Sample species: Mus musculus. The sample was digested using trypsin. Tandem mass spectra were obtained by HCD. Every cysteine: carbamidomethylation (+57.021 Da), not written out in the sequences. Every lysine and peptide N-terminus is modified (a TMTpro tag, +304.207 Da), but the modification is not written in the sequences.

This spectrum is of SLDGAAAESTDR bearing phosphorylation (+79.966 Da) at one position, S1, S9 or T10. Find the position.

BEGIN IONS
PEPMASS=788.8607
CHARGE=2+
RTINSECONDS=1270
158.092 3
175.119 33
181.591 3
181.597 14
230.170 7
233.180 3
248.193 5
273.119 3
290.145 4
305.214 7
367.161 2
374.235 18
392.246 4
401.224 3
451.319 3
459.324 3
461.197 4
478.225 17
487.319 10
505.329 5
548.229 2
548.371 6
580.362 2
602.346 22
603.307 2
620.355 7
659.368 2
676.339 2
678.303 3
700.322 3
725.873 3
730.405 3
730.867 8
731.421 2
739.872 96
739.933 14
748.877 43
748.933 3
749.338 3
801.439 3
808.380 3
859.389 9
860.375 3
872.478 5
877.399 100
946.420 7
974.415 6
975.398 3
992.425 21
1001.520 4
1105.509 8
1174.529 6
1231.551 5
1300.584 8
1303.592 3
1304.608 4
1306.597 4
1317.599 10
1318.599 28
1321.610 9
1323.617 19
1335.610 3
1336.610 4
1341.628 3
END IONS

The modification is on S1: S[Phospho]LDGAAAESTDR. On the basis of y(4) at 478.225, y(9) at 877.399 and y(10) at 992.425, the site that fits is S1, not S9. A fit to y(4) at 478.225, y(9) at 877.399 and y(10) at 992.425 is obtained with S1 and not with T10.

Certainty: high, 99%
Peaks accounted for: {"158.092": "y(1)-NH3", "175.119": "y(1)", "273.119": "y(2)-NH3", "290.145": "y(2)", "305.214": "intact tag", "461.197": "y(4)-NH3", "478.225": "y(4)", "487.319": "b(2)-H3PO4", "602.346": "b(3)-H3PO4", "659.368": "b(4)-H3PO4", "678.303": "y(6)", "700.322": "b(3)", "730.405": "b(5)-H3PO4", "739.872": "precursor-H3PO4^2+", "749.338": "y(7)", "801.439": "b(6)-H3PO4", "859.389": "y(9)-H2O", "860.375": "y(9)-NH3", "872.478": "b(7)-H3PO4", "877.399": "y(9)", "974.415": "y(10)-H2O", "975.398": "y(10)-NH3", "992.425": "y(10)", "1001.520": "b(8)-H3PO4", "1105.509": "y(11)"}